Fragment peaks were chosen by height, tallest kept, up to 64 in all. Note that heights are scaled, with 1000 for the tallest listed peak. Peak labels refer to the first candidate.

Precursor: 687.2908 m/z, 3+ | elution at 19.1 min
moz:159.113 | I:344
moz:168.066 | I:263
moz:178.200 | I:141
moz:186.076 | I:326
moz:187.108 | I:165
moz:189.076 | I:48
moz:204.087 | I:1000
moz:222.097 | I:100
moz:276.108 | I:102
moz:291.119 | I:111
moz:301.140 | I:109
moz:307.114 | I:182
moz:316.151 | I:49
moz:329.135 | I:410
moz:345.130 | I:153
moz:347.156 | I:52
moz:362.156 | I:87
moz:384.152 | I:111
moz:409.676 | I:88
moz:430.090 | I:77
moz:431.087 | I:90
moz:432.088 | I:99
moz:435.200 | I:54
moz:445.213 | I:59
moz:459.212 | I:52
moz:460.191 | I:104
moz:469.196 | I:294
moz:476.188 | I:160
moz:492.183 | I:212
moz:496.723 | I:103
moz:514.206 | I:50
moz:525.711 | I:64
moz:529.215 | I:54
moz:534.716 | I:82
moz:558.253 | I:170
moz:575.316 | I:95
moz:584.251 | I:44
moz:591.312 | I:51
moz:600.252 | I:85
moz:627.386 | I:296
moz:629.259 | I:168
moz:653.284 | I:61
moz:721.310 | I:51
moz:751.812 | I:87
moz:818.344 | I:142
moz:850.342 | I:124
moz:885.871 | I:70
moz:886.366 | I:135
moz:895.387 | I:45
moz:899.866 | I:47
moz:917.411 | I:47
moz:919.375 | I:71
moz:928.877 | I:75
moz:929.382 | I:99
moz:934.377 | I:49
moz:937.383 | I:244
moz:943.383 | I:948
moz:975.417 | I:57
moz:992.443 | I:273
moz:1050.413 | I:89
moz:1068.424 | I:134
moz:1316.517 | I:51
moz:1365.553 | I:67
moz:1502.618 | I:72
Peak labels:
558.253,y6
895.387,y9
992.443,y10
496.723,y10 2+
187.108,b2
316.151,b3
584.251,b5
721.310,b6
937.383,b8
469.196,b8 2+
1068.424,b9
534.716,b9 2+
1365.553,b12
1502.618,b13
751.812,b13 2+
886.366,b16 2+
943.383,b17 2+
975.417,y10-NH3
928.877,y17-NH3 2+
919.375,b8-H2O
460.191,b8-H2O 2+
1050.413,b9-H2O
525.711,b9-H2O 2+
934.377,b17-H2O 2+
159.113,a2
384.152,internal PGDN
435.200,internal PEAH
929.382,y17-NH3 2+ isotope
Top hit: SVEMHHESMPEAHPGDNVG (prob. 99%)
PTMs: none | Monoisotopic mass: 2058.8524 Da | Precursor error: -0.9 ppm | Bonds covered: 11 of 18 | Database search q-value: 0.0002

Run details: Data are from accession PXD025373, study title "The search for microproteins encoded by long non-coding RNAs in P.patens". In terms of species, the sample is from Physcomitrium patens. Sample details: material: gametophore; extract: endogenous peptides. There was no protease digestion in this experiment. Acquisition: HCD on Q Exactive HF.